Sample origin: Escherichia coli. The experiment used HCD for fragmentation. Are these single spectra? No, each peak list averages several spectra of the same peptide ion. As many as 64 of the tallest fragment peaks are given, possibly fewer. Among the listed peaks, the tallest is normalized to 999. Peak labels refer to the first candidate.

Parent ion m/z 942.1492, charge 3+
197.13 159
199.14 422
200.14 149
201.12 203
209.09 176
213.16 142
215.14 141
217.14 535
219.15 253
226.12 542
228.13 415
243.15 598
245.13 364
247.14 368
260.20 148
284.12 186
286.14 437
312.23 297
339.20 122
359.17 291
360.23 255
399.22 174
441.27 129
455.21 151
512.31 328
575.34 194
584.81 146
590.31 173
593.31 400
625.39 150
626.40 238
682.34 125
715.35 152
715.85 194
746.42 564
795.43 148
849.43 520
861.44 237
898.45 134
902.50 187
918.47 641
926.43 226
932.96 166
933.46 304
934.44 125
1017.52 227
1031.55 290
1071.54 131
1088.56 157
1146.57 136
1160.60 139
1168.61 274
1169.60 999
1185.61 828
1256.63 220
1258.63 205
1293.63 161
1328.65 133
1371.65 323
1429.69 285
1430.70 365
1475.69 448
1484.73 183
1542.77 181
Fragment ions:
746.42: y8
861.44: y9 +N[Deamidated]
918.47: y10 +G
1031.55: y11 +L
1168.61: y12 +H
584.81: y12++
1328.65: y13 +C[Carbamidomethyl]
1429.69: y14 +T
715.35: y14++
1542.77: y15 +I
1071.54: y20++
245.13: b2 +ML
359.17: b3 +N
1169.60: b10
1160.60: y22-H2O++
217.14: a2
286.14: internal LGN[Deamidated]
455.21: internal PVEE
715.85: y14++ isotope
1430.70: y14 isotope
Hits: {"MLNKPVEELN[Deamidated]IITC[Carbamidomethyl]HLGN[Deamidated]GGSVSAIR": "good, 85%"}
Elemental formula: C120H202N34O40S2
Calculated mass: 2823.4259 Da
Protein: Acetate kinase (ackA, P0A6A3)
Location: 196-221